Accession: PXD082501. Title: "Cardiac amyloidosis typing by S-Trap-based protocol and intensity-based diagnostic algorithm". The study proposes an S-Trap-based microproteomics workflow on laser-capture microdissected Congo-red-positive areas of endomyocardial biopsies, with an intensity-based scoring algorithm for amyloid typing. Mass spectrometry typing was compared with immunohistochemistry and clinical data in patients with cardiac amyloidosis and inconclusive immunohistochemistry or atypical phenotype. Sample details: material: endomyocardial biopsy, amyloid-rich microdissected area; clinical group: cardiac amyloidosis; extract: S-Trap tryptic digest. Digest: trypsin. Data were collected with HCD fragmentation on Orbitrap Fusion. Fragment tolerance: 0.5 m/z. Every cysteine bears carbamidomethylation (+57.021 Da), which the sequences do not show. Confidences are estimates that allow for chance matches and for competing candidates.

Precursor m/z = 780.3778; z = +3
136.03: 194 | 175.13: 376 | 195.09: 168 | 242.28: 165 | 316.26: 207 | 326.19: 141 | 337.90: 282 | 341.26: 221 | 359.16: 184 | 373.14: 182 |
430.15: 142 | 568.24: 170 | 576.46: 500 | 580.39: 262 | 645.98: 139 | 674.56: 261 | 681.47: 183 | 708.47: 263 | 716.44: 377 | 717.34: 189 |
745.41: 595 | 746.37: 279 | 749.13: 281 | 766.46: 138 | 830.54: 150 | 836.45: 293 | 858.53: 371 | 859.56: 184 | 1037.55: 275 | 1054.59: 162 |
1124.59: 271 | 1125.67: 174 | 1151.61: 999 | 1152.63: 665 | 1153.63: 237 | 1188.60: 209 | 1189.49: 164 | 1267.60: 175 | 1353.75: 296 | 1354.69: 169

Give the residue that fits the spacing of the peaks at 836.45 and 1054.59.
The two peaks differ by 218.14; this matches tryptophan (W) with dioxidation, residue mass 218.07.

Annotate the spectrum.
y1 +R at 175.13; y4 +ELY at 580.39; y5 +Q at 708.47; y6 +Q at 836.45; y7 +W[Dioxidation] at 1054.59; y8 +P at 1151.61; y8^2+ at 576.46; y10 +SD at 1353.75; b6^2+ at 337.90; b7 +A at 745.41; b7^2+ at 373.14; b8 +L at 858.53; b11 +QSD at 1188.60; y7-NH3 at 1037.55; a2 at 242.28; a8 at 830.54; b7 13C at 746.37; b8 13C at 859.56; y8 13C at 1152.63; b11 13C at 1189.49; y10 13C at 1354.69

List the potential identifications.
IREGM[Oxidation]AALQSDPW[Dioxidation]QQELYR
P(correct): 0.90

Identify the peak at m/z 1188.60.
m/z 1188.60 represents b11, namely the first 11 residues (IREGMAALQSD), charge 1+.